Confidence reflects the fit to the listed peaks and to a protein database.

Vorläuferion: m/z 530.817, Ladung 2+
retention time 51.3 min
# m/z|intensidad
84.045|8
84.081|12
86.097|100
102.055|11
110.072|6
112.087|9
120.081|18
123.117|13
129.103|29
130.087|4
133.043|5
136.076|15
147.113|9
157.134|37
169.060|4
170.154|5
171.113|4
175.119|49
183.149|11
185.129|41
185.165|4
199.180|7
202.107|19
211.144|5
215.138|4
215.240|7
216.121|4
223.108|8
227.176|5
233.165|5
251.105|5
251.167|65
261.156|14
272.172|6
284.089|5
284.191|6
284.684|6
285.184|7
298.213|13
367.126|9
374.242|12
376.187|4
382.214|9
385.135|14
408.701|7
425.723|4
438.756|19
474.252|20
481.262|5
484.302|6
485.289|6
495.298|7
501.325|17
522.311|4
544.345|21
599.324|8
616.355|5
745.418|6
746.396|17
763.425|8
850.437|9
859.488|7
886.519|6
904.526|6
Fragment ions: imm L/I = 86.10, imm R-NH3 = 112.09, imm F = 120.08, a2 = 157.13, int(GL) = 171.11, y1 = 175.12, b2 = 185.13, int(LI-CO) = 199.18, int(LI) = 227.18, y4++ = 251.17, b3 = 298.21, int(LIF) = 374.24, int(IFD) = 376.19, y6++ = 382.21, y7++ = 438.76, y4-NH3 = 484.30, y8++ = 495.30, y4 = 501.33, b6-H2O = 599.32, y5 = 616.36, y6-H2O = 745.42, y6-NH3 = 746.40, y6 = 763.43, b8 = 886.52
ID: ALIFDGLRR
Conf.: 99%
PTMs: none; Share of listed intensity explained: 57%; Bonds covered: 6 of 8; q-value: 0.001; Protein: 40S ribosomal protein S12 (Esi_0108_0011, D7FHF7); Observed mass: 1059.619 Da; Order not fixed by the main ion series: G6-R8

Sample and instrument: Taxon: Ectocarpus siliculosus. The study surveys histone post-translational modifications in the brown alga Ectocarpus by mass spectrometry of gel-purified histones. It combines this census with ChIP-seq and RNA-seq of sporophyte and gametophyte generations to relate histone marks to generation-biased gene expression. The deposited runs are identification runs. Sample conditions: strain: Ec32; material: histones from isolated nuclei; extract: acid-extracted histones, SDS-PAGE gel band, protease digest. Cleavage enzyme: trypsin. Fragmentation was carried out by HCD, with Q Exactive HF-X as the instrument.